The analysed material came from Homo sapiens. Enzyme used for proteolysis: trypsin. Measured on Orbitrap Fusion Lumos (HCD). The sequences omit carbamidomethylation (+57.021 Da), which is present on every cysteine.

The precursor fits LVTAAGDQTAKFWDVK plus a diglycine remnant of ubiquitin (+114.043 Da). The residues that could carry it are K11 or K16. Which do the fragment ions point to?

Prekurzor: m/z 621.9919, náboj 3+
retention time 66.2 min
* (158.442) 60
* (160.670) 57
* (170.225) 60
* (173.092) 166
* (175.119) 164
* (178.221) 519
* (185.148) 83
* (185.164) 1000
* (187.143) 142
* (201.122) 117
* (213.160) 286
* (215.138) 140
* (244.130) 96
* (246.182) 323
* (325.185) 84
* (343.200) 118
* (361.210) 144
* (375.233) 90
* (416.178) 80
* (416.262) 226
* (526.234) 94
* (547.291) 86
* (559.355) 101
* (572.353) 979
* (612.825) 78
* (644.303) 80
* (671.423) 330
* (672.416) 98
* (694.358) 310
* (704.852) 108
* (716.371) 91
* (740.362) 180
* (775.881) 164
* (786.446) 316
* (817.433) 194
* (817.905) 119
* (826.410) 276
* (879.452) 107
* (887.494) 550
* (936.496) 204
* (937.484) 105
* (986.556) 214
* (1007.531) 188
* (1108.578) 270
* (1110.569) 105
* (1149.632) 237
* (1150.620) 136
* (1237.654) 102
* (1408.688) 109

Ion evidence (y2 at 246.182, y3 at 361.210 and y5 at 694.358) fits K11, not K16. The peptide is LVTAAGDQTAK[GG]FWDVK, with the modification on K11.

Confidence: 99%
Annotation:
- 185.16: a2
- 213.16: b2
- 244.13: int(TAA)
- 246.18: y2
- 343.20: y3-H2O
- 361.21: y3
- 416.18: int(DQTA)
- 547.29: y4
- 694.36: y5
- 704.85: y11²⁺
- 740.36: y12²⁺
- 775.88: y13²⁺
- 817.91: y14-NH3²⁺
- 826.41: y14²⁺
- 936.50: y6
- 1007.53: y7
- 1108.58: y8
- 1408.69: y11